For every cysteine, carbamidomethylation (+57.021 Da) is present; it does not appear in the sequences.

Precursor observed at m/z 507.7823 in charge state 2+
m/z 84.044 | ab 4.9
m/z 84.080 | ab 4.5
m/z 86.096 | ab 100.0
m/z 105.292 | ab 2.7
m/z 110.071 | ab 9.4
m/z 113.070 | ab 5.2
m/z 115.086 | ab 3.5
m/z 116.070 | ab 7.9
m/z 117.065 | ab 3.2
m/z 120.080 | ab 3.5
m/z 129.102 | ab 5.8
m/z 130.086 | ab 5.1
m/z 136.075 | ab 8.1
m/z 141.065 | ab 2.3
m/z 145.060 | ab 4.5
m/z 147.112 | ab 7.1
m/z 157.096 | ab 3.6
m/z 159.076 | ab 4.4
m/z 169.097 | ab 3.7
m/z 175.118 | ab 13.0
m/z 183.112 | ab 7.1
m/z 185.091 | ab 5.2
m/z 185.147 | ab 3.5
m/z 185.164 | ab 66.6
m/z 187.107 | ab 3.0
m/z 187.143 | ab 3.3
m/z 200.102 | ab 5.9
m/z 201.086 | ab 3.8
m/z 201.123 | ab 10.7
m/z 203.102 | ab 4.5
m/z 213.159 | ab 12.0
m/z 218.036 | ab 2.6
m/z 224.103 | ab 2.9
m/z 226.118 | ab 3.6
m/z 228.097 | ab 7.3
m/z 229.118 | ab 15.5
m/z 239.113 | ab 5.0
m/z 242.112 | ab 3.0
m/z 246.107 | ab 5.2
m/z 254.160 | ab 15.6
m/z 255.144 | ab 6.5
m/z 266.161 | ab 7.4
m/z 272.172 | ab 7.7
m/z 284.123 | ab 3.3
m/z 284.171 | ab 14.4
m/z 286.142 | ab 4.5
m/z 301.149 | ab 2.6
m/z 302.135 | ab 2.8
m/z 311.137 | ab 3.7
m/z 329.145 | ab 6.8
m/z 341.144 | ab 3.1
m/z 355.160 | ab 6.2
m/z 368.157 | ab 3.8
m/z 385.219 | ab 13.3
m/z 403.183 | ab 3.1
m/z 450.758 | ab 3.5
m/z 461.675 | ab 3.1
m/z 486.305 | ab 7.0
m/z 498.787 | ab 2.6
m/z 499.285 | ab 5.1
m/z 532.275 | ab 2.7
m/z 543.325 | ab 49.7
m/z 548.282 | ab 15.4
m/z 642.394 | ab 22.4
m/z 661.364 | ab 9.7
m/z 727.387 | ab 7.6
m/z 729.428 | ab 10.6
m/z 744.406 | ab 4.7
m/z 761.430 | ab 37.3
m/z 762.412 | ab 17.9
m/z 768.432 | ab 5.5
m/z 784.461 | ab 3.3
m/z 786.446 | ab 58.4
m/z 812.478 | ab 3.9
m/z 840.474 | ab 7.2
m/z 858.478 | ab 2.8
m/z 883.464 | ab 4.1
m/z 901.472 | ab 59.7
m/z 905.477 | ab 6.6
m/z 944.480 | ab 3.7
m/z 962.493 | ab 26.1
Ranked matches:
  IDGSVGTLPR (0.99)
Theoretical neutral mass: 1013.5506 Da; Share of listed intensity explained: 50%; Backbone bonds with an ion: 8 of 9; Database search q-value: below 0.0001; Protein match: Putative eukaryotic initiation factor-4E (TGRH88_043180, A0A7J6K1B8); Position in protein: 208-217; Taxon: Toxoplasma gondii; Observed mass: 1013.550 Da
Identified fragments:
- 175.118: y1
- 272.172: y2
- 486.305: y4
- 543.325: y5
- 642.394: y6
- 729.428: y7
- 786.446: y8
- 901.472: y9
- 229.118: b2
- 286.142: b3
- 254.160: y2-H2O
- 255.144: y2-NH3
- 768.432: y8-H2O
- 883.464: y9-H2O
- 355.160: b4-H2O
- 201.123: a2
- 117.065: internal GS-CO
- 129.102: internal VG-CO
- 141.065: internal GT-H2O
- 145.060: internal GS
- 157.096: internal VG
- 159.076: internal GT
- 169.097: internal SV-H2O
- 187.107: internal SV
- 301.149: internal GSVG
- 86.096: imm. L/I

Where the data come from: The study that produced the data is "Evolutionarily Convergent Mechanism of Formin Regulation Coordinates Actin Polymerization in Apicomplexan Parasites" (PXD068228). The sample originates from Toxoplasma gondii ME49. Sample conditions: strain: ME49; extract: in-gel tryptic digest. Digestion of the proteins employed trypsin. Which instrument? Orbitrap Eclipse.